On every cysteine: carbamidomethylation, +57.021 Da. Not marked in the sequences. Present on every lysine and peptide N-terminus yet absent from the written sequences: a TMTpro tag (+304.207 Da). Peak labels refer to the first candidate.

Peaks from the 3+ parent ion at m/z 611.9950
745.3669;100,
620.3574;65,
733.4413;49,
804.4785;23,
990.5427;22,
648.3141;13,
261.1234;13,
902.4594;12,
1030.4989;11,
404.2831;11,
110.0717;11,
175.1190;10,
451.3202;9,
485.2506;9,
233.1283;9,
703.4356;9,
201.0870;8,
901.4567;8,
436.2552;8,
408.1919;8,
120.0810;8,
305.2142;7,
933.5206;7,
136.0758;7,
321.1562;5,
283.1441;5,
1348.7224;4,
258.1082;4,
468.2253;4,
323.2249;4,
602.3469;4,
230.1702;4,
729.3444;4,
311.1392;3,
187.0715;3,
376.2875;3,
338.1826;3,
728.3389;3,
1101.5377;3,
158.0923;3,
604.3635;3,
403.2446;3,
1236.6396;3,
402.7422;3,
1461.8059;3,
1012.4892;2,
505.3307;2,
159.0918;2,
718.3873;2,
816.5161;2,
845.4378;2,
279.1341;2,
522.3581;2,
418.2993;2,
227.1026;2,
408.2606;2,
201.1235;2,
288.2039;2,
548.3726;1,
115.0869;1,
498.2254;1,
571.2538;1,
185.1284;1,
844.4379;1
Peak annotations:
| m/z | ion |
|---|---|
| 175.1190 | y1 |
| 338.1826 | y2 |
| 485.2506 | y3 |
| 648.3141 | y4 |
| 745.3669 | y5 |
| 844.4379 | y6 |
| 901.4567 | y7 |
| 1030.4989 | y8 |
| 1101.5377 | y9 |
| 404.2831 | b1 |
| 505.3307 | b2 |
| 620.3574 | b3 |
| 733.4413 | b4 |
| 804.4785 | b5 |
| 933.5206 | b6 |
| 990.5427 | b7 |
| 158.0923 | y1-NH3 |
| 321.1562 | y2-NH3 |
| 468.2253 | y3-NH3 |
| 728.3389 | y5-NH3 |
| 1012.4892 | y8-H2O |
| 602.3469 | b3-H2O |
| 376.2875 | a1 |
| 185.1284 | int LA |
| 187.0715 | int EG |
| 201.0870 | int AE |
| 233.1283 | int PY-CO |
| 258.1082 | int AEG |
| 261.1234 | int PY |
| 283.1441 | int YF-CO |
| 311.1392 | int YF |
| 408.1919 | int PYF |
| 571.2538 | int PYFY |
| 120.0810 | Imm-F |
| 136.0758 | Imm-Y |
| 305.2142 | whole tag |
Sequences that fit:
* VTDLAEGVPYFYR 99%
Chemical formula: C80[13C]7H129N17[15N]2O24 | Monoisotopic mass: 1832.9633 Da | Share of listed intensity explained: 81% | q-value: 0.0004 | Source protein: Titin (TTN, A0A9F5I8Y1) | Residues: 27802-27814 | Organism: Python bivittatus | Order not shown by the fragments: none

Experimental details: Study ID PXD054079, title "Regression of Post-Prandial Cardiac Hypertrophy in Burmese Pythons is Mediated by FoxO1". The sample was prepared from Python bivittatus. Recorded for this sample: material: heart ventricle tissue; mixed: pooled feeding timepoints (TMT multiplex). Digestion protease: trypsin. These spectra were measured on Q Exactive HF-X. Fragment m/z values are singly charged equivalents where a charge could be assigned, and as recorded otherwise.